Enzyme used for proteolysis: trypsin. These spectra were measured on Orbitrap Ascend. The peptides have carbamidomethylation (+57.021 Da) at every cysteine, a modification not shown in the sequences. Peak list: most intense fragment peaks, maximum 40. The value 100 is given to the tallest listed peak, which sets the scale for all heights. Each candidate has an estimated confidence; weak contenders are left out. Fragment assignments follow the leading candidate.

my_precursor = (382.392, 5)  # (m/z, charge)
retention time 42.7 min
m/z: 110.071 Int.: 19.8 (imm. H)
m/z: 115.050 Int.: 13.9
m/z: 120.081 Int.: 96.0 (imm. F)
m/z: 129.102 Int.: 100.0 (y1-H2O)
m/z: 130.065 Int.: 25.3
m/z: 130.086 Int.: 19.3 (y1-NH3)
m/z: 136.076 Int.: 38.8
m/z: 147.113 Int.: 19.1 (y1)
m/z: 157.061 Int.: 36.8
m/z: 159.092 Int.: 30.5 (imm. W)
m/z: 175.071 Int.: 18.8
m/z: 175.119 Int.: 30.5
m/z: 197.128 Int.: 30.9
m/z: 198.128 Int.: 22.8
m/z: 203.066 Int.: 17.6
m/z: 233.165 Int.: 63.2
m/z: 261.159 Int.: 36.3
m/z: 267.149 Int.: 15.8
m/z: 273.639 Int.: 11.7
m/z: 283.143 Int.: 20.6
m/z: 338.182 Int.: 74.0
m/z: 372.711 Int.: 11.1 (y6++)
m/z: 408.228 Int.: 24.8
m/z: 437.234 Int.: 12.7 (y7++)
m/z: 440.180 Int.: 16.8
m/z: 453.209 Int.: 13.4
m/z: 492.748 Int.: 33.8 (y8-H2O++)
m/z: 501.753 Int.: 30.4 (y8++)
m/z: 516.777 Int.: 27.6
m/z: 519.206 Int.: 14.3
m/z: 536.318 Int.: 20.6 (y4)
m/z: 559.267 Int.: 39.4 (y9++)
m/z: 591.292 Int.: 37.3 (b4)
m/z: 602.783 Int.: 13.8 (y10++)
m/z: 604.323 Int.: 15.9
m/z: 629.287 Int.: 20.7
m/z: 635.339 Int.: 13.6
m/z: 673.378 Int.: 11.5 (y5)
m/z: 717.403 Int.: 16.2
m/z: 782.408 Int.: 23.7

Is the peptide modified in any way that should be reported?
No, nothing to report.

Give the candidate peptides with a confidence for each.
KFEWLSDEEAHFNKK
Assignment confidence: 99%

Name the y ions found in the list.
y1, y4, y5, y6, y7, y8, y9 and y10.

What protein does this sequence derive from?
Mitotic chromosome and X-chromosome-associated protein mix-1 (mix-1, Q09591), residues 952 to 966.

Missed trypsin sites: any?
Cleavage did not occur after K1 and K14; the total is 2.